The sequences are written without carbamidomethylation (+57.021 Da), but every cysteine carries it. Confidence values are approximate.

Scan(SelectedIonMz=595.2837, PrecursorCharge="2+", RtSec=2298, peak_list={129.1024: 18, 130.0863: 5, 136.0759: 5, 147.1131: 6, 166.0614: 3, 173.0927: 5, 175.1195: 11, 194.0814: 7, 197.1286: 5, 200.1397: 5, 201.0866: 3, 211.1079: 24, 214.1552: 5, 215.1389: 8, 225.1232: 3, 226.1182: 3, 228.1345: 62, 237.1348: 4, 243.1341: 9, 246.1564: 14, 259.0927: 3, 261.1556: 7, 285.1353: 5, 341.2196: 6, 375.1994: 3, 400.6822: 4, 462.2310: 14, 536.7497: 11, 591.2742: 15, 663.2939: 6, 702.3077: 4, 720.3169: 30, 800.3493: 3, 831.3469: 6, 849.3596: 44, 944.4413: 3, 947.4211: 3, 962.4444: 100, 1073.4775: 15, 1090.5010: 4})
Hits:
  VQLEEESEAR | fairly confident
Elemental formula: C48H80N14O21
Precursor error: -7.9 ppm
Explained intensity: 82%
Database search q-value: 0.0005
Protein match: Paramyosin (100174848, B3VTP0)
Protein positions: 270-279
Observed mass: 1188.553 Da
Order not shown by the fragments: none
What each peak is:
173.0927 EA-CO internal
175.1195 y(1)
200.1397 a(2)
201.0866 EA internal
211.1079 b(2)-NH3
215.1389 LE-CO internal
225.1232 LE-H2O internal
228.1345 b(2)
243.1341 LE internal
246.1564 y(2)
259.0927 EE internal
341.2196 b(3)
375.1994 y(3)
462.2310 y(4)
536.7497 y(9)-H2O^2
591.2742 y(5)
702.3077 y(6)-H2O
720.3169 y(6)
831.3469 y(7)-H2O
849.3596 y(7)
944.4413 y(8)-H2O
962.4444 y(8)
1073.4775 y(9)-NH3
1090.5010 y(9)

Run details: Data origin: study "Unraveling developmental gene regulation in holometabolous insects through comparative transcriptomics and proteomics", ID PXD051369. The sample comes from Bombyx mori. Recorded for this sample: material: whole animal; time: egg, freshly laid (white); stage: egg. The peptides result from digestion with trypsin. Note that the data were acquired on Orbitrap Exploris 480 with HCD fragmentation.